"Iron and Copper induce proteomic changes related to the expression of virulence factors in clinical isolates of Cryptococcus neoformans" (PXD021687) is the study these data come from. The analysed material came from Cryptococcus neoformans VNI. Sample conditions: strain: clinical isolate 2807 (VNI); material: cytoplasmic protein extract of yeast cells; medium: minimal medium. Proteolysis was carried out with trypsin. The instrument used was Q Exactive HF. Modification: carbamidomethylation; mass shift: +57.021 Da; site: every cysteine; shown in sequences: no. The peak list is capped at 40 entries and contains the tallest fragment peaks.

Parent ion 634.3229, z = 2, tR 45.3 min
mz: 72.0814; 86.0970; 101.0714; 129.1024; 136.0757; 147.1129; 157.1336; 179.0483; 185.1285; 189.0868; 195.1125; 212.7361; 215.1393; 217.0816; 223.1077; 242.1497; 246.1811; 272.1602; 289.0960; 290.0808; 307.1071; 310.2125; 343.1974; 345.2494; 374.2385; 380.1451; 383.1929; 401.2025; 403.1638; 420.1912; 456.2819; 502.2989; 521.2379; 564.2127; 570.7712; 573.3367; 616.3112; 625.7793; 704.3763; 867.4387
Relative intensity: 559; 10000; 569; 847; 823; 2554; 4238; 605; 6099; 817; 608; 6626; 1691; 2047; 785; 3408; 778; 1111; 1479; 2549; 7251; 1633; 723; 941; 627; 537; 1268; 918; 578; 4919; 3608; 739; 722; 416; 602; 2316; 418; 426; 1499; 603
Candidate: IASEYMAQQVK - very strong
Modified residues: none; Formula: C55H90N14O18S; Calculated monoisotopic mass: 1266.6278 Da; Mass error: +2.7 ppm; Cleavages seen: 9 of 10; From protein: Malate synthase (CNAG_05653, J9W232)
What each peak is:
72.08 imm(V)
86.10 imm(L/I)
101.07 imm(Q)
129.10 y1-H2O
136.08 imm(Y)
147.11 y1
157.13 a2
185.13 b2
189.09 internal SE-CO
217.08 internal SE
246.18 y2
272.16 b3
374.24 y3
380.15 internal SEY
383.19 b4-H2O
401.20 b4
502.30 y4
573.34 y5
704.38 y6
867.44 y7